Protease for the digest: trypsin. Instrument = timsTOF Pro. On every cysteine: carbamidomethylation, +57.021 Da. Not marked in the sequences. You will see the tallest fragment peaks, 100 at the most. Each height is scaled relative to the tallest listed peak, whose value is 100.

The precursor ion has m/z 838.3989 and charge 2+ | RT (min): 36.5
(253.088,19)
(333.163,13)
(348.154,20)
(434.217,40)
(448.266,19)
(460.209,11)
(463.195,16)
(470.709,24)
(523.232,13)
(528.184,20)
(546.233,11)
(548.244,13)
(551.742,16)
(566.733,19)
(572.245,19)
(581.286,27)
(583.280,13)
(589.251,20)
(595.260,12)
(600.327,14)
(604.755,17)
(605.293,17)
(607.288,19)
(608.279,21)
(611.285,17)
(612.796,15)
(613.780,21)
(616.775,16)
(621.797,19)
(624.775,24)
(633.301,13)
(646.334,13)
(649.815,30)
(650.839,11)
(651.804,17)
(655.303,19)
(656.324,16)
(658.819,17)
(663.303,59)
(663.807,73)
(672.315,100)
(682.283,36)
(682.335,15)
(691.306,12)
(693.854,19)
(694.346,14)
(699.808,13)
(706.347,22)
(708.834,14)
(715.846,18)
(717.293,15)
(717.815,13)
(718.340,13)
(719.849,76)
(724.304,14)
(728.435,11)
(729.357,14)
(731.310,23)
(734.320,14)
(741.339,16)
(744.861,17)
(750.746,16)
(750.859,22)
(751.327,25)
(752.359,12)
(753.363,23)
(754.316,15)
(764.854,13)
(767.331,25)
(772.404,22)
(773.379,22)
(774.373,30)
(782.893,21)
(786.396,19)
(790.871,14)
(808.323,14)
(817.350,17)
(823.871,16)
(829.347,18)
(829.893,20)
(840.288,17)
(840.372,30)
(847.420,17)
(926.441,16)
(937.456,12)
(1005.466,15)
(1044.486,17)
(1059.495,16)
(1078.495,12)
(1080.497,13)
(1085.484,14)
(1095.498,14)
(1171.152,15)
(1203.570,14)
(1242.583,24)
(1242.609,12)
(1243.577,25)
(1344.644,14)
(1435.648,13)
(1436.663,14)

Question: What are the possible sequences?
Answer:
- LQPHEFQGGTFTISN, high, 99%

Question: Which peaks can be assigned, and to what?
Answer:
* 434.217 = y4+
* 581.286 = y5+
* 682.335 = y6+
* 717.815 = y13++
* 605.293 = b5+
* 752.359 = b6+
* 937.456 = b8+
* 1095.498 = b10+
* 1242.583 = b11+
* 621.797 = b11++
* 672.315 = b12++
* 708.834 = y13-H2O++
* 1078.495 = b10-NH3+
* 612.796 = b11-H2O++
* 663.303 = b12-H2O++
* 663.807 = b12-NH3++
* 719.849 = b13-H2O++
* 829.893 = prec-NH3++
* 1243.577 = b11+ M+1

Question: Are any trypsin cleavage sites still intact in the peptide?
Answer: No.

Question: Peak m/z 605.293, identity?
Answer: The peak at m/z 605.293 is the ion b5+, which here means the first 5 residues (LQPHE), charge 1+.

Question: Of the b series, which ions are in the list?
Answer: b5, b6, b8, b10, b11 and b12.

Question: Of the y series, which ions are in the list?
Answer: y4, y5, y6 and y13.